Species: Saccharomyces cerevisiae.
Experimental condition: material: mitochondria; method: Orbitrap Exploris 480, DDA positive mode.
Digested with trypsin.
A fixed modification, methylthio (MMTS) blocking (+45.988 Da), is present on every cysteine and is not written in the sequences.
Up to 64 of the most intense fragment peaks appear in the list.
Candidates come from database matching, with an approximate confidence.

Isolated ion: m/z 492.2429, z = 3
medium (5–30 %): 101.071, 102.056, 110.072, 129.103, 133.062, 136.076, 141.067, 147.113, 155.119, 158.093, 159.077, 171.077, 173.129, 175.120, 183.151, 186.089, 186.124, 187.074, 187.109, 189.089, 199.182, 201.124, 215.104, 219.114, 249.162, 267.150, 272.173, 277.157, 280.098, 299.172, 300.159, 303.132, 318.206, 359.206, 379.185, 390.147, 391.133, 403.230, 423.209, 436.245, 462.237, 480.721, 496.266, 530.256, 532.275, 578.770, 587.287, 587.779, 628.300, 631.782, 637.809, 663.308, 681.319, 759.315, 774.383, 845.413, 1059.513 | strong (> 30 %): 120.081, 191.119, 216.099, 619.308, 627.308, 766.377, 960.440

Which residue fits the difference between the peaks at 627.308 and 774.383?
The difference is 147.075, which corresponds to phenylalanine (F), residue mass 147.068.

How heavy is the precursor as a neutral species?
The neutral mass is 1473.707 Da, from (m/z − 1.00728) × 3.

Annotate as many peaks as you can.
y1 +R at 175.12, y2 +P at 272.17, y3 +S at 359.21, y4 +H at 496.27, y5 +M at 627.31, y6 +F at 774.38, y7 +A at 845.41, y7++ at 423.21, y8 +D at 960.44, y8++ at 480.72, y9 +V at 1059.51, y9++ at 530.26, y10++ +N at 587.29, y11++ +T at 637.81, y12++ +S at 681.32, b2 +LS at 201.12, y1-NH3 at 158.09, y10-NH3++ at 578.77, a2 at 173.13, DA-CO internal at 159.08, ST-H2O internal at 171.08, DA internal at 187.07, VD-CO internal at 187.11, ST internal at 189.09, AF-CO internal at 191.12, VD internal at 215.10, TN internal at 216.10, AF internal at 219.11, STN internal at 303.13, imm H at 110.07, imm F at 120.08

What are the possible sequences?
1. LSTNVDAFMHSPR | secure

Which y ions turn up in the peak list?
y1, y2, y3, y4, y5, y6, y7, y8, y9, y10, y11 and y12.

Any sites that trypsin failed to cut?
No missed cleavages.

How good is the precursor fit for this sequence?
The computed m/z is 492.2418; the error is therefore +2.3 ppm.